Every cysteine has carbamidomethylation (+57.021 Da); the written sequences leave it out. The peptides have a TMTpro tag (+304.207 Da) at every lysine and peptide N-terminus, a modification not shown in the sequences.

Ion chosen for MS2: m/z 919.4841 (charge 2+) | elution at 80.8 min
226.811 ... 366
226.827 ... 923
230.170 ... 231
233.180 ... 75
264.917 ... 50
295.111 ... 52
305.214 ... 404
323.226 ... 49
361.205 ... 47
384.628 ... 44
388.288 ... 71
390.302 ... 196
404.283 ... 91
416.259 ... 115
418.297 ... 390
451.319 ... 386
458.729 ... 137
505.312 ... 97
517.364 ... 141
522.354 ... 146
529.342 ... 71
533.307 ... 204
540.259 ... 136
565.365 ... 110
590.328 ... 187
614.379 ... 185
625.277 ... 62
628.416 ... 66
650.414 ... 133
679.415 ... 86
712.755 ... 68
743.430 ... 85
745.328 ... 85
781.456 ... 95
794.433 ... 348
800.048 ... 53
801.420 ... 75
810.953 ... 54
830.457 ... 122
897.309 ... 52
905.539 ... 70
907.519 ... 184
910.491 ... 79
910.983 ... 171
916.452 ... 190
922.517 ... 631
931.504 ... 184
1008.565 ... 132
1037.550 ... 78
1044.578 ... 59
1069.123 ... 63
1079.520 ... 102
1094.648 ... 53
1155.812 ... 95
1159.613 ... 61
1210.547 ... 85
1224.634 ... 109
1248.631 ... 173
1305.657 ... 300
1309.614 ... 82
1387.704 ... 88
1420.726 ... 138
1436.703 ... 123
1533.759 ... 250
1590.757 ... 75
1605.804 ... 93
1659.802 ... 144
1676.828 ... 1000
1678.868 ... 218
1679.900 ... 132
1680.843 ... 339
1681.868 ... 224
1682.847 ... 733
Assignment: PMGPNDYMVIGLAR, probability 99%
Matched intensity: 25%; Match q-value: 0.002; Order taken from the database: P4-N5, G11-R14
Peak assignments: y8 922.517, cleaved tag 305.214, y12 1305.657, b2 533.307, b6 916.452, b3 590.328, y11 1248.631, parent-NH3(2+) 910.983, y13 1436.703, y4 416.259, b7 1079.520, a2 505.312, b8 1210.547, b9 1309.614, parent-H2O(2+) 910.491, y9 1037.550, b5 801.420, y5 529.342, y6 628.416

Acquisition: Digestion of the proteins employed trypsin. MS/MS acquired on Orbitrap Fusion Lumos.